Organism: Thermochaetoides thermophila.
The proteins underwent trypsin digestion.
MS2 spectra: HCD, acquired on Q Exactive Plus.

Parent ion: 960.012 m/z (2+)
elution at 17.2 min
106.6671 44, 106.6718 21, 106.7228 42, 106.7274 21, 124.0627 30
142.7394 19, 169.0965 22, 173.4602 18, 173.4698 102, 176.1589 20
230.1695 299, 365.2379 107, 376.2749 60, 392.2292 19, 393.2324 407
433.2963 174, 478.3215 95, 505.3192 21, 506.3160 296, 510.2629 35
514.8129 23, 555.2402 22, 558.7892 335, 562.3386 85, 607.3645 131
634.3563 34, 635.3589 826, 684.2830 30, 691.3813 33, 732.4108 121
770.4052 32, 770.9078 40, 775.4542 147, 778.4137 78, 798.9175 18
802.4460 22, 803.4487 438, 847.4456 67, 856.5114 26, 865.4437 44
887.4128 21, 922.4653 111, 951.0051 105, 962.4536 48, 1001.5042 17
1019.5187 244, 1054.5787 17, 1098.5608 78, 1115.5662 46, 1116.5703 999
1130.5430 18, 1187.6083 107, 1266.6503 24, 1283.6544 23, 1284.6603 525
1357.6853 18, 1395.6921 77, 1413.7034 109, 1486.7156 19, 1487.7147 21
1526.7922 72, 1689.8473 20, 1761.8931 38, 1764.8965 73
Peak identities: 376.2749 y1, 433.2963 y2, 562.3386 y3, 691.3813 y4, 778.4137 y5, 865.4437 y6, 922.4653 y7, 1019.5187 y8, 510.2629 y8++, 1116.5703 y9, 558.7892 y9++, 1187.6083 y10, 1284.6603 y11, 1413.7034 y12, 1526.7922 y13, 393.2324 b1, 506.3160 b2, 635.3589 b3, 732.4108 b4, 803.4487 b5, 1054.5787 b8, 1357.6853 b11, 1486.7156 b12, 1001.5042 y8-H2O, 1098.5608 y9-H2O, 1266.6503 y11-H2O, 1395.6921 y12-H2O, 365.2379 a1, 478.3215 a2, 607.3645 a3, 775.4542 a5, 951.0051 prec-H2O++, 169.0965 internal PA, 555.2402 internal PPGSSE, 230.1695 tag ion, 1487.7147 b12 isotope
Candidates, best first: {"(+229.16)-YIEPAPPGSSEEGK(+229.16)": "very high, 99%"}
PTMs: a TMT 6/10/11-plex tag on the N-terminus and a TMT 6/10/11-plex tag on K14 | Theoretical neutral mass: 1918.0090 Da | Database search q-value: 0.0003 | Protein: Putative inorganic phosphate transporter protein (CTHT_0007540, G0RYQ7) | Taxon: Chaetomium thermophilum | Observed mass: 1918.009 Da | Order taken from the database: none